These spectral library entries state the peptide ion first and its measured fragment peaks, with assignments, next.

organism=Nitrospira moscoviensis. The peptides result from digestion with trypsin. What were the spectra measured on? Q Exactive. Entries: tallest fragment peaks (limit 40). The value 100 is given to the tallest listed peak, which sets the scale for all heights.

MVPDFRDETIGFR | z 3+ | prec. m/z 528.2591
110.071	38	?
120.080	51	imm F
129.102	29	?
130.064	18	?
130.086	8	?
136.075	31	?
143.117	16	int IG-28
147.112	11	?
157.133	10	?
158.100	40	?
169.133	10	int VP-28
170.059	8	?
171.112	17	int IG
175.118	49	y1
183.148	10	?
185.127	14	?
185.164	10	?
187.143	33	int TI-28
197.127	10	int VP
203.120	84	a2
213.085	8	int PD
215.138	9	int TI
217.081	10	?
231.115	14	b2
257.123	8	?
271.174	9	?
288.202	13	?
379.207	12	y3
415.190	9	?
451.557	8	y11^3
472.321	27	?
543.360	20	?
570.790	100	y9^2
627.372	12	?
628.306	21	y10^2
676.829	39	y11^2
677.844	11	?
684.884	16	?
837.409	8	y7
1026.576	8	?
Confidence: near certain

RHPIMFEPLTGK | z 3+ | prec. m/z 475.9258
102.055	7	imm E
104.053	15	imm M
110.071	6	imm H
120.080	37	imm F
129.102	17	y1-18
130.064	9	?
130.086	7	y1-17
139.097	13	?
147.112	9	y1
159.091	5	?
167.055	9	?
183.148	38	int PI-28
204.133	13	y2
211.143	15	int PI
225.042	10	?
237.123	5	?
238.657	100	?
239.094	18	?
251.120	6	?
252.655	17	b4^2
258.162	7	y5^2
266.171	7	a2
277.113	5	?
277.142	5	b2-17
294.165	38	b2
295.103	8	?
299.060	10	?
305.180	28	y3
312.191	9	int PLT
318.174	6	b5^2
369.120	7	?
418.265	6	y4
497.307	6	y5-18
504.301	19	b4
515.316	40	y5
607.348	5	a5
626.348	5	y6-18
635.341	20	b5
782.412	6	b6
791.427	5	y7
Confidence: near certain

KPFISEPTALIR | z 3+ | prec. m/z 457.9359
101.071	49	?
102.055	17	imm E
110.071	24	?
120.080	43	imm F
129.065	52	?
129.102	100	?
130.064	17	?
131.081	9	?
136.075	11	?
147.112	14	?
155.081	21	?
159.091	44	?
167.054	10	?
173.128	14	?
175.118	49	y1
177.101	12	?
183.148	19	?
186.123	24	?
193.107	11	?
200.102	24	?
211.143	11	?
217.132	17	?
239.094	9	?
245.127	19	?
269.105	22	?
271.175	14	y2-17
288.201	15	y2
335.713	10	y6^2
359.239	13	?
401.283	12	y3
446.270	54	?
472.321	23	y4
559.354	14	?
573.369	20	y5
646.385	38	?
652.410	13	y6-18
670.419	16	y6
702.377	11	b6
759.464	12	?
856.520	58	?
Confidence: near certain

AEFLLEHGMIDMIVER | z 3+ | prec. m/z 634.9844
136.075	11	?
155.081	33	?
159.091	10	?
173.091	100	a2
175.118	43	y1
187.107	9	?
195.087	16	int HG
200.138	16	?
201.086	70	b2
201.123	9	int ID-28
221.101	9	?
229.116	11	int ID
230.112	22	?
233.163	31	int FL-28
249.097	10	int EH-18
249.121	9	int EF-28
261.158	27	int FL
267.107	12	int EH
277.117	9	int EF
304.160	13	y2
326.128	9	int HGM
348.156	10	b3
403.229	39	y3
410.201	12	?
437.214	8	int LEHG
516.313	30	y4
554.240	9	?
600.795	29	y10^2
647.353	47	y5
681.336	8	?
721.859	10	y12^2
722.359	12	y12^2 iso1
762.379	38	y6
828.400	8	?
875.464	20	y7
897.437	11	b8
1006.495	16	y8
1063.522	77	y9
1200.573	17	y10
1329.625	11	y11
Confidence: near certain